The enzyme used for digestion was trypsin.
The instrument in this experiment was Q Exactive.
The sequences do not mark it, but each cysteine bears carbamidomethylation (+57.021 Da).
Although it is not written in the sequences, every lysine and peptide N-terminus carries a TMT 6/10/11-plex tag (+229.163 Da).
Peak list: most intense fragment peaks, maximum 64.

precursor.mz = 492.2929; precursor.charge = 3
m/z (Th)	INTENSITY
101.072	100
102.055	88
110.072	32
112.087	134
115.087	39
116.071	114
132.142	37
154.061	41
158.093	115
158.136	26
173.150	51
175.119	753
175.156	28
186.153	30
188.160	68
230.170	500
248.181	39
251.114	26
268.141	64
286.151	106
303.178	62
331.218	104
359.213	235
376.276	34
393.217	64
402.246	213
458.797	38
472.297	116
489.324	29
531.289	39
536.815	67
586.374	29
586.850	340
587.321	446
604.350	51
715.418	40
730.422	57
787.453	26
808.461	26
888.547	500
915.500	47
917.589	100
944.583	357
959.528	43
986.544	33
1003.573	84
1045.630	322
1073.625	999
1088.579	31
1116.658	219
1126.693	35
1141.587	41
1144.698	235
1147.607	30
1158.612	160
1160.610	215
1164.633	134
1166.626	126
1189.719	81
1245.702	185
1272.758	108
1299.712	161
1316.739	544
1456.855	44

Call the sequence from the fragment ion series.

The neutral mass of the precursor (m/z 492.2929, 3+) is 1473.857 Da.

y series read C-terminus first; origin at water plus a proton (19.018):
y1 175.119: +156.101 = R
y2 303.178: +128.059 = Q
y3 402.246: +99.068 = V
y4 531.289: +129.043 = E
y5 888.547: +357.258 = K(+229.16)
y6 1003.573: +115.026 = D
y7 1116.658: +113.085 = L/I
End of the y ladder to MH+: 358.21 = E with the terminal +229.16

The b series goes from the N-terminus, and its starting value is a proton (1.007):
b1 359.213: +358.206 = E with the terminal +229.16
b2 472.297: +113.084 = L/I
b3 587.321: +115.024 = D
b4 944.583: +357.262 = K(+229.16)
b5 1073.625: +129.042 = E
From the final b ion to the whole peptide (MH+ minus water): 383.23 = residues left unassigned

So the match is EIDKEVQR, and its mass works out to 1473.856 Da. Note that the steps do not separate L from I.

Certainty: 99%
Explained peaks: 1073.625 = b5 | 175.119 = y1 | 230.170 = intact tag | 888.547 = y5 | 587.321 = b3 | 944.583 = b4 | 586.850 = b6(2+) | 1045.630 = a5 | 359.213 = b1 | 1116.658 = y7 | 402.246 = y3 | 112.087 = imm. R-NH3 | 472.297 = b2 | 158.093 = y1-NH3 | 286.151 = y2-NH3 | 331.218 = a1 | 101.072 = imm. Q | 102.055 = imm. E | 1003.573 = y6 | 303.178 = y2 | 715.418 = int IDKE | 531.289 = y4 | 986.544 = y6-NH3 | 586.374 = int IDK